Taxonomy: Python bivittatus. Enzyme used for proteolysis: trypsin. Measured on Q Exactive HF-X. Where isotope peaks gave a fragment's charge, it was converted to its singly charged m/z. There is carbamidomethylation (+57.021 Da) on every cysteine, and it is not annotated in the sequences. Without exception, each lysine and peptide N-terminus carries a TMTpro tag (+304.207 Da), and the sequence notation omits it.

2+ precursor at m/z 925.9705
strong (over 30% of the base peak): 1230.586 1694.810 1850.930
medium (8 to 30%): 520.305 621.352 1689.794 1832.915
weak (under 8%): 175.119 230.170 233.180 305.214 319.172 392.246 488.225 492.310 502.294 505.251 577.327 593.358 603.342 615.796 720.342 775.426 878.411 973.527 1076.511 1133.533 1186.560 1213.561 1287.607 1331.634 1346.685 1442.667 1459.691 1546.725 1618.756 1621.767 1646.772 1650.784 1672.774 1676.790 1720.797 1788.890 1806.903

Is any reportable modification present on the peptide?
Modifications to report: none.

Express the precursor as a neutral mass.
It comes to 1849.926 Da, via (m/z − 1.00728) × 2.

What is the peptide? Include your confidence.
1. SQTPGPTGTSQWGSR	high

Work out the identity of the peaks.
y1 (175.119), tag ion (305.214), y3 (319.172), b1 (392.246), y4-NH3 (488.225), a2 (492.310), b2-H2O (502.294), y4 (505.251), b2 (520.305), a3 (593.358), b3-H2O (603.342), y12++ (615.796), b3 (621.352), y6 (720.342), b5 (775.426), y8 (878.411), b7 (973.527), y10 (1076.511), y11 (1133.533), y12-NH3 (1213.561), y12 (1230.586), y13 (1331.634), b11 (1346.685), y14-NH3 (1442.667), y14 (1459.691), precursor (1850.930)

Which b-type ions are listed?
b1, b2, b3, b5, b7 and b11.

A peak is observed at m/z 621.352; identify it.
It is b3 at m/z 621.352: the first 3 residues (SQT), charge 1+.